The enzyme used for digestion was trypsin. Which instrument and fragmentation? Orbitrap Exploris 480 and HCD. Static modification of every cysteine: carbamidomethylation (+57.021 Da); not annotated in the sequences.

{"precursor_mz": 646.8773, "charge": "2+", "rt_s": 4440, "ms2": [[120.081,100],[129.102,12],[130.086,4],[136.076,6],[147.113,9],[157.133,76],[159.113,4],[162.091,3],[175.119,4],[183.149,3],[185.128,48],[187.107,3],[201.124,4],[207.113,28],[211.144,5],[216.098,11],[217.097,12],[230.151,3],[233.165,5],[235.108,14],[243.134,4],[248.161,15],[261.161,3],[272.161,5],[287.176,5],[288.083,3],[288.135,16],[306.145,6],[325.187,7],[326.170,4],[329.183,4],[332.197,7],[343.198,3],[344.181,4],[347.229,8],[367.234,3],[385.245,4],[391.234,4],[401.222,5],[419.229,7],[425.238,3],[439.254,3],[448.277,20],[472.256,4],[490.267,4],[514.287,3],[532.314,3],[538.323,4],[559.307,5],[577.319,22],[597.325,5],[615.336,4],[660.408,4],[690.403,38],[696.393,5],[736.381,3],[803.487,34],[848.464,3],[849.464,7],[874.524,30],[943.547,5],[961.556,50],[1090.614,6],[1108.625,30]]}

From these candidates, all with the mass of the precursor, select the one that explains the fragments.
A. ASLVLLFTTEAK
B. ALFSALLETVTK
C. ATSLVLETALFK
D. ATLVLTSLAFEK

B fits best.

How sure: very high
Peak identities:
y1 147.113
y2 248.161
y3 347.229
y4 448.277
y5 577.319
y6 690.403
y7 803.487
y8 874.524
y9 961.556
y10 1108.625
b2 185.128
b3 332.197
b4 419.229
b5 490.267
y1-18 129.102
y1-17 130.086
y2-18 230.151
y5-18 559.307
y9-18 943.547
y10-18 1090.614
b4-18 401.222
b5-18 472.256
a2 157.133
a4 391.234
int TV 201.124
int FS-28 207.113
int FS-18 217.097
int LF-28 233.165
int FS 235.108
int LE 243.134
int LF 261.161
int SAL 272.161
int FSA-18 288.135
int FSA 306.145
int LET-18 326.170
int LET 344.181
int SALL 385.245
imm F 120.081